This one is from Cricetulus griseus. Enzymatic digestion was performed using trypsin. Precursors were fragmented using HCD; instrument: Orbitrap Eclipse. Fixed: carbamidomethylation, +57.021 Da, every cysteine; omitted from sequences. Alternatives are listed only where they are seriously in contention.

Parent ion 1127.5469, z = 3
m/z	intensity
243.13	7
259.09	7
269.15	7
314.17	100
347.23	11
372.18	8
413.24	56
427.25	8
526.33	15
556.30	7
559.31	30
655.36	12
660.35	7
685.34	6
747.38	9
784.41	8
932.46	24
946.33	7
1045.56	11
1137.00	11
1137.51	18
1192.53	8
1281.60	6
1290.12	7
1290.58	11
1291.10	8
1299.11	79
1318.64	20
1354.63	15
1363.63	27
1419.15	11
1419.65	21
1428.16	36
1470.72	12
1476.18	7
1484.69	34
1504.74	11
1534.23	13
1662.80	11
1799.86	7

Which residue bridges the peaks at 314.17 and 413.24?
The two peaks differ by 99.07; this matches valine (V), residue mass 99.07.

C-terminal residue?
K = lysine.

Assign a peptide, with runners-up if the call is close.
{"DVVVLEEPVQGSEAEHSAWGSEIGQSTPDSLK": "90%"}

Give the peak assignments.
243.13 LE internal; 259.09 EE internal; 314.17 b3; 347.23 y3; 372.18 LEE internal; 413.24 b4; 526.33 b5; 559.31 y5; 655.36 b6; 660.35 y6; 747.38 y7; 784.41 b7; 932.46 y9; 1045.56 y10; 1137.00 y22++; 1137.51 y22++ isotope; 1192.53 y23-NH3++; 1290.12 y25-H2O++; 1290.58 y25-NH3++; 1299.11 y25++; 1318.64 y13; 1354.63 y26-H2O++; 1363.63 y26++; 1419.15 y27-H2O++; 1419.65 y27-NH3++; 1428.16 y27++; 1476.18 y28-NH3++; 1484.69 y28++; 1504.74 y14; 1534.23 y29++; 1662.80 y16; 1799.86 y17

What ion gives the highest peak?
What appears at m/z 314.17 is b3, namely the first 3 residues (DVV), charge 1+.

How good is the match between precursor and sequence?
By calculation the m/z is 1127.5425, which means an error of +3.9 ppm.